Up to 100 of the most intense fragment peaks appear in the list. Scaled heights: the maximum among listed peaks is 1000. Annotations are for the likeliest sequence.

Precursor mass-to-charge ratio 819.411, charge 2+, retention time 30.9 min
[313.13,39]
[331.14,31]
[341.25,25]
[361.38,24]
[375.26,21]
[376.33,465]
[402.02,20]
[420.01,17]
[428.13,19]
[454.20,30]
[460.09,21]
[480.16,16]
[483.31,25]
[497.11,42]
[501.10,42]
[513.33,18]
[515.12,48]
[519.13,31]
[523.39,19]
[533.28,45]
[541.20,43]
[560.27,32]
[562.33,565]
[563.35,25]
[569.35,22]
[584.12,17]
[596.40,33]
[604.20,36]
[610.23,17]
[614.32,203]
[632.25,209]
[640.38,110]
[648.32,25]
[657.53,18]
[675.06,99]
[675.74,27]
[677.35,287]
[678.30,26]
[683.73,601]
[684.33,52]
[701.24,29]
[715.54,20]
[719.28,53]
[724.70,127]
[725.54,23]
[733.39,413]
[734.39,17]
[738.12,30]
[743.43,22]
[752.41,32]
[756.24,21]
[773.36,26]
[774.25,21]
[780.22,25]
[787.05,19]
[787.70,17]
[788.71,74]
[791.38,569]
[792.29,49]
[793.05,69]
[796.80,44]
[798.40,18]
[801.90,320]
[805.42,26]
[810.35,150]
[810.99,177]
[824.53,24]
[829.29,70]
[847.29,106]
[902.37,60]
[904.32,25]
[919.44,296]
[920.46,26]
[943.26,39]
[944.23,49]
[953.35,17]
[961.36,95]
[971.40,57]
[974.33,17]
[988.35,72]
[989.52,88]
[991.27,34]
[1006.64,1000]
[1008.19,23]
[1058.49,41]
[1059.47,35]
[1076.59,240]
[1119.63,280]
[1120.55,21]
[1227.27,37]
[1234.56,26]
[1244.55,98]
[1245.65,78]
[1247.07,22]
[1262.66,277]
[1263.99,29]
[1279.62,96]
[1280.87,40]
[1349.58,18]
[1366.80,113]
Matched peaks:
376.33: y1 +K[+229.1629]
562.33: y2 +W
677.35: y3 +D
791.38: y4 +N
919.44: y5 +Q
1006.64: y6 +S
1119.63: y7 +L
1279.62: y8 +C[+57.0215]
640.38: y8(2+)
1366.80: y9 +S
683.73: y9(2+)
733.39: y10(2+) +V
519.13: b5
632.25: b6 +L
719.28: b7 +S
847.29: b8 +Q
961.36: b9 +N
1076.59: b10 +D
773.36: y4-18
902.37: y5-17
989.52: y6-17
675.06: y9-18(2+)
341.25: b4-18
501.10: b5-18
614.32: b6-18
701.24: b7-18
829.29: b8-18
1058.49: b10-18
1244.55: b11-18
331.14: a4
1262.66: b11 or y8-17
810.35: precursor-18(2+)
563.35: y2 M+1
678.30: y3 M+1
792.29: y4 M+1
920.46: y5 M+1
1120.55: y7 M+1
Ranking:
1. TAVSC[+57.0215]LSQNDWK[+229.1629] - almost certain, 99%
Mods: carbamidomethylation on C5 and a TMT 6/10/11-plex tag on K12; Chemical formula: C67[13C]4H113N18[15N]O23S; Calculated mass: 1636.8082 Da; Share of listed intensity explained: 74%; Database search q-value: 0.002; Observed mass: 1636.807 Da; Order not fixed by the main ion series: T1-A2

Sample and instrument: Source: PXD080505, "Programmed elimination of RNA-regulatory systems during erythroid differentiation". The study's record names Homo sapiens and Mus musculus. Recorded for this sample: material: sorted blood reticulocytes; method: TMT multiplexed, SPS-MS3 with FAIMS; fraction: BPRP fraction 11. Digested with trypsin. The fragmentation method was CID. Low-resolution MS/MS; allow 0.5 m/z on fragment masses.